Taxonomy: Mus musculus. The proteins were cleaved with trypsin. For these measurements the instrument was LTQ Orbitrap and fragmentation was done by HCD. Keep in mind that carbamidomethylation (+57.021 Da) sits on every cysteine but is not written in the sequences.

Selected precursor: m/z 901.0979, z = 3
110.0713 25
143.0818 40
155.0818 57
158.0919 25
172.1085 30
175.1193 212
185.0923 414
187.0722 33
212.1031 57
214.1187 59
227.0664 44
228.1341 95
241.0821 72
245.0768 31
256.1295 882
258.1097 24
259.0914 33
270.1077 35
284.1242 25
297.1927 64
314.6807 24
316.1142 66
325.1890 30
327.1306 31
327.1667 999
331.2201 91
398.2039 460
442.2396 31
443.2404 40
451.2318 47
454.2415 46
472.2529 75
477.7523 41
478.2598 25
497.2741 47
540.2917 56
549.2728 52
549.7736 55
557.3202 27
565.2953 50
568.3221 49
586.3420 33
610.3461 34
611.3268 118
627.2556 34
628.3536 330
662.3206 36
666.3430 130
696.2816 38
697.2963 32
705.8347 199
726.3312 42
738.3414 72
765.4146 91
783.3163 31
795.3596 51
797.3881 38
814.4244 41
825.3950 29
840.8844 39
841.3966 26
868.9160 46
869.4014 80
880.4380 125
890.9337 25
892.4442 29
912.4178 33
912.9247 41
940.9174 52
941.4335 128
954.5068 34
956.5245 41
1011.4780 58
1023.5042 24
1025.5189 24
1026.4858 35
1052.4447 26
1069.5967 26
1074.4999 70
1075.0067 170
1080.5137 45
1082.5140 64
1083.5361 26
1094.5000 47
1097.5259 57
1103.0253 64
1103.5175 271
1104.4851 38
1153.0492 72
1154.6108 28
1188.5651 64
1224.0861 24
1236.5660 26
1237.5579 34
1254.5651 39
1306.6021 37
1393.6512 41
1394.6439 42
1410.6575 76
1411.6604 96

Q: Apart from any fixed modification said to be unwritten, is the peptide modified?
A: Yes. Modification list: acetylation on the N-terminus.

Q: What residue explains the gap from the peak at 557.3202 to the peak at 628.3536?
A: Between the peaks lies a gap of 71.0334, matching alanine (A), for which the residue mass is 71.0371.

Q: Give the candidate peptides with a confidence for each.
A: [Acetyl]-AAAAAVGPGLGSGPGDSPEGPEADAPERR
Confidence in the match: 0.99

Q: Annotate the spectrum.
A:
mz,ion
175.12,y1
331.22,y2
557.32,y4
628.35,y5
314.68,y5^2
814.42,y7
1097.53,y10
549.27,y10^2
662.32,y12^2
1410.66,y13
705.83,y13^2
912.42,y18^2
940.92,y19^2
1074.50,y22^2
1103.03,y23^2
185.09,b2
256.13,b3
327.17,b4
398.20,b5
497.27,b6
158.09,y1-NH3
443.24,y3-NH3
540.29,y4-NH3
610.35,y5-H2O
611.33,y5-NH3
797.39,y7-NH3
1080.51,y10-NH3
1306.60,y12-NH3
1393.65,y13-NH3
1094.50,y23-NH3^2
228.13,a3
143.08,int AA
155.08,int GP
187.07,int EG
212.10,int GPG
214.12,int AAA
258.11,int ADA
270.11,int PGD
284.12,int PEG
316.11,int EAD
325.19,int AVGP
327.13,int GPGD
454.24,int APER
549.77,y10^2 M+1
912.92,y18^2 M+1
1075.01,y22^2 M+1
1394.64,y13-NH3 M+1
1411.66,y13 M+1

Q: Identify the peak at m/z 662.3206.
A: m/z 662.3206: y12^2, the last 12 residues (PEGPEADAPERR), charge 2+.

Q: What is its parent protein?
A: Vacuolar protein sorting-associated protein 51 homolog (Vps51, Q3UVL4), residues 2 to 30.